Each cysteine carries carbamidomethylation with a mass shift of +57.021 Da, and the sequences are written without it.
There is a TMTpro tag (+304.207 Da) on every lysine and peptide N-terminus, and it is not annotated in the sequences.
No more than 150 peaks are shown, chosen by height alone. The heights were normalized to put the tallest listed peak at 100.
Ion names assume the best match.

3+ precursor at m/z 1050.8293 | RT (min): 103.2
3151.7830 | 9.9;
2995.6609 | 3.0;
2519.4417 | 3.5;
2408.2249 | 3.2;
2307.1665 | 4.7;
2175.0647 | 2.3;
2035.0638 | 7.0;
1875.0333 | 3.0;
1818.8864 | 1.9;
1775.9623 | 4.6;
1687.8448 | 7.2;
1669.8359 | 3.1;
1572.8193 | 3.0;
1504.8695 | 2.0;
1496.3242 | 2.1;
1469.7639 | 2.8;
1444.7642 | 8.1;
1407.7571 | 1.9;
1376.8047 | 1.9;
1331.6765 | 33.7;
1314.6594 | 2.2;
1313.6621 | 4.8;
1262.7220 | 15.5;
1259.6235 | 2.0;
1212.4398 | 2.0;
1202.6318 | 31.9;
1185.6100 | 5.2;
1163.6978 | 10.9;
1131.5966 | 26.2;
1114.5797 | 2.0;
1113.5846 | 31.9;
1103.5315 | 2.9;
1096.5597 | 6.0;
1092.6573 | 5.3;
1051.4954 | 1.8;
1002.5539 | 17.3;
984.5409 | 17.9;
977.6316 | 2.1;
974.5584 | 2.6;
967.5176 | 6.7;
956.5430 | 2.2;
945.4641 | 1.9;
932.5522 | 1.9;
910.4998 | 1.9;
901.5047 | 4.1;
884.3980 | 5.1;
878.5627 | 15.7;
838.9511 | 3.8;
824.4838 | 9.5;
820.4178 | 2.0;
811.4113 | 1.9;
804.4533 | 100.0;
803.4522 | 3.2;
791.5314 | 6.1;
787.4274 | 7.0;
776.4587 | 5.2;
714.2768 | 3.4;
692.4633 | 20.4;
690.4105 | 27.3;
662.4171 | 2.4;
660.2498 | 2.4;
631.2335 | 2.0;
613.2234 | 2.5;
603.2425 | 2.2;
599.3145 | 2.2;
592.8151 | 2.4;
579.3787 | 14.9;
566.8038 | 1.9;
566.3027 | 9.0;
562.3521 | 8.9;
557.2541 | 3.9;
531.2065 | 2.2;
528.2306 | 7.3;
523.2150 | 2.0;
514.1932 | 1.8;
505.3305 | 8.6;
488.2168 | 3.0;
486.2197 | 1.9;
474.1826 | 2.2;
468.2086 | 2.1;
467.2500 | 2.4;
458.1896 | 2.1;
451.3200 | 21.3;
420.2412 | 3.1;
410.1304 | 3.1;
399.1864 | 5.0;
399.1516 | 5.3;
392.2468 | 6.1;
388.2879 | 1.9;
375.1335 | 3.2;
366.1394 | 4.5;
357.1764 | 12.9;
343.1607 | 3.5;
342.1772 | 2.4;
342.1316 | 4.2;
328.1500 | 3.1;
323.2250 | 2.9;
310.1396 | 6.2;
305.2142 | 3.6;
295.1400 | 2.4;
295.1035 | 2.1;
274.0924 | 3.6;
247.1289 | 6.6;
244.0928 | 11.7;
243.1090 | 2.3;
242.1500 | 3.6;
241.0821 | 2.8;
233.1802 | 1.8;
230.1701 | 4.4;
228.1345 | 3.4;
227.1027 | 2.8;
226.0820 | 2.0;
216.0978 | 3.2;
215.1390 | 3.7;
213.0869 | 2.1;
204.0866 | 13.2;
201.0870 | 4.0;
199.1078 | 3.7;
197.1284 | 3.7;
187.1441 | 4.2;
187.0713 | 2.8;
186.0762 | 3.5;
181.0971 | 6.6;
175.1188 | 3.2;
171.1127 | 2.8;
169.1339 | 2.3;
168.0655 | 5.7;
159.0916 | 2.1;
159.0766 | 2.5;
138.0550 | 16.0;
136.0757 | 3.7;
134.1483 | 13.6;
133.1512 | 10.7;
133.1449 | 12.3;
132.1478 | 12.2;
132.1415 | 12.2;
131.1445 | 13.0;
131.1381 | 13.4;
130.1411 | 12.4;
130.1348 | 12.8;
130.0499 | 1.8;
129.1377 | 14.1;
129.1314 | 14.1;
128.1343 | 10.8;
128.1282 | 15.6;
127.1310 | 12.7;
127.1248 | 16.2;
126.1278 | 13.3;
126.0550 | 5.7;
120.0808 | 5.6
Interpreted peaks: 247.1289 -> y2 +ID | 392.2468 -> b1 +S | 505.3305 -> b2 +L | 562.3521 -> b3 +G | 690.4105 -> b4 +Q | 804.4533 -> b5 +N | 901.5047 -> b6 +P | 1002.5539 -> b7 +T | 1131.5966 -> b8 +E | 1202.6318 -> b9 +A | 1331.6765 -> b10 +E | 1444.7642 -> b11 +L | 1572.8193 -> b12 +Q | 1687.8448 -> b13 +D | 1818.8864 -> b14 +M | 2175.0647 -> b17 +INE | 787.4274 -> b5-NH3 | 984.5409 -> b7-H2O | 1113.5846 -> b8-H2O | 1185.6100 -> b9-NH3 | 1313.6621 -> b10-H2O | 1669.8359 -> b13-H2O | 662.4171 -> a4 | 776.4587 -> a5 | 974.5584 -> a7 | 159.0766 -> int GT | 171.1127 -> int LG | 181.0971 -> int PT-H2O | 187.0713 -> int DA | 187.1441 -> int TI-CO | 197.1284 -> int TI-H2O | 199.1078 -> int PT | 201.0870 -> int EA | 215.1390 -> int TI | 216.0978 -> int QD-CO | 228.1345 -> int IN | 242.1500 -> int LQ | 243.1090 -> int QN | 244.0928 -> int QD | 310.1396 -> int PTE-H2O | 328.1500 -> int PTE | 343.1607 -> int NEV | 357.1764 -> int LQD | 375.1335 -> int QDM | 399.1864 -> int PTEA | 458.1896 -> int NEVD | 486.2197 -> int ELQD | 488.2168 -> int LQDM | 528.2306 -> int PTEAE | 305.2142 -> intact tag | 126.1278 -> reporter | 127.1248 -> reporter | 127.1310 -> reporter | 128.1282 -> reporter | 128.1343 -> reporter | 129.1314 -> reporter | 129.1377 -> reporter | 130.1348 -> reporter | 130.1411 -> reporter | 131.1381 -> reporter | 131.1445 -> reporter | 132.1415 -> reporter | 132.1478 -> reporter | 133.1449 -> reporter | 133.1512 -> reporter | 134.1483 -> reporter | 1114.5797 -> b8-H2O iso1 | 1314.6594 -> b10-H2O iso1
Best hit: SLGQNPTEAELQDMINEVDADGNGTID
Certainty: 99%
Chemical formula: C123[13C]7H209N33[15N]2O53S | Intensity explained: 65% | Precursor neutral mass: 3149.466 Da | Residues the ladder does not order: I15-E17, V18-T25, I26-D27

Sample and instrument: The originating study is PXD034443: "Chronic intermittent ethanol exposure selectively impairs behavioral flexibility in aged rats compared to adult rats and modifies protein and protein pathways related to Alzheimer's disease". The biological source of the sample is Rattus norvegicus. Conditions of this sample: material: hippocampus; time: young adult (8 weeks old at start); tmt mix: ethanol gavage and water gavage rats; fraction: 14. Protein cleavage by trypsin. Instrument = Q Exactive HF.